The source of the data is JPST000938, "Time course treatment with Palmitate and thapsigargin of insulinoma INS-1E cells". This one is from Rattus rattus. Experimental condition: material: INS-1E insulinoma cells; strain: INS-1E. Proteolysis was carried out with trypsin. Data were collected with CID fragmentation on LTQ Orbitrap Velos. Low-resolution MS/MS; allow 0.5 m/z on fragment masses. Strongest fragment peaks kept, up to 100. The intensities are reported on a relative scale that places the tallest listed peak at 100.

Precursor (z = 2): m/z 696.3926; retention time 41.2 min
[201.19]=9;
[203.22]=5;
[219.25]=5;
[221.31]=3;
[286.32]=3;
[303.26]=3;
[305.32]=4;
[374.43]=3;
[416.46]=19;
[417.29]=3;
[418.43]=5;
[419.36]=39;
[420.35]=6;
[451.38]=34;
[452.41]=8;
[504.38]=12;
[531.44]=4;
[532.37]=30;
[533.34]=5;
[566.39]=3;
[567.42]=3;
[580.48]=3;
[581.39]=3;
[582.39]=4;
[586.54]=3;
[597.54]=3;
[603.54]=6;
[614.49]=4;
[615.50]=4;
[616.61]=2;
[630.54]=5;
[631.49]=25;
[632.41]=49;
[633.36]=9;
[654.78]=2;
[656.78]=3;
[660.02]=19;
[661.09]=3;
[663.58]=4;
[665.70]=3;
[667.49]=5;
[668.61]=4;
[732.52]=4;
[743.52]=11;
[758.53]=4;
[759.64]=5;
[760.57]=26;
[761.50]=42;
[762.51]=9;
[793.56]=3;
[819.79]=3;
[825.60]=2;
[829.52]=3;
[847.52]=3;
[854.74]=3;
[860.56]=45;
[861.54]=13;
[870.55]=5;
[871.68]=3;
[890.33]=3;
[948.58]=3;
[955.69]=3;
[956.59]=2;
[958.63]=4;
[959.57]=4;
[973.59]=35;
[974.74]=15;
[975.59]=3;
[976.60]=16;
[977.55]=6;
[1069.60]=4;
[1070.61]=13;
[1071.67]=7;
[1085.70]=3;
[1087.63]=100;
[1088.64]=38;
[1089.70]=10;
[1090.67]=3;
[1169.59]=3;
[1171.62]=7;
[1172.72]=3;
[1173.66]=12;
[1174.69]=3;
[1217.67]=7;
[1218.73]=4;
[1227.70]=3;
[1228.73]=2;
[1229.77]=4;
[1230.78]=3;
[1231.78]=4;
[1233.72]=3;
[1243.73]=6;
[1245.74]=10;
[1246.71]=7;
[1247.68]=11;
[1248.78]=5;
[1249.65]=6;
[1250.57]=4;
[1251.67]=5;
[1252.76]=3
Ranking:
- (+304.21)-NLVESELQR 99%
Mods: an iTRAQ 8-plex tag on the N-terminus; Monoisotopic mass: 1390.7723 Da; Precursor error: -1.2 ppm; Share of listed intensity explained: 50%; Bonds covered: 8 of 8; From protein: Coiled-coil and C2 domain-containing protein 1A (Cc2d1a, Q66HA5); Position in protein: 930-938; Order taken from the database: none
Interpreted peaks: 303.26 y2+, 416.46 y3+, 632.41 y5+, 761.50 y6+, 860.56 y7+, 973.59 y8+, 419.36 b1+, 532.37 b2+, 631.49 b3+, 760.57 b4+, 847.52 b5+, 976.60 b6+, 1089.70 b7+, 1217.67 b8+, 286.32 y2-NH3+, 955.69 y8-H2O+, 743.52 b4-NH3+, 829.52 b5-H2O+, 958.63 b6-H2O+, 504.38 a2+, 603.54 a3+, 732.52 a4+, 948.58 a6+, 417.29 y3+ M+1, 420.35 b1+ M+1, 533.34 b2+ M+1, 633.36 y5+ M+1, 762.51 y6+ M+1, 861.54 y7+ M+1, 974.74 y8+ M+1, 977.55 b6+ M+1, 1090.67 b7+ M+1, 1218.73 b8+ M+1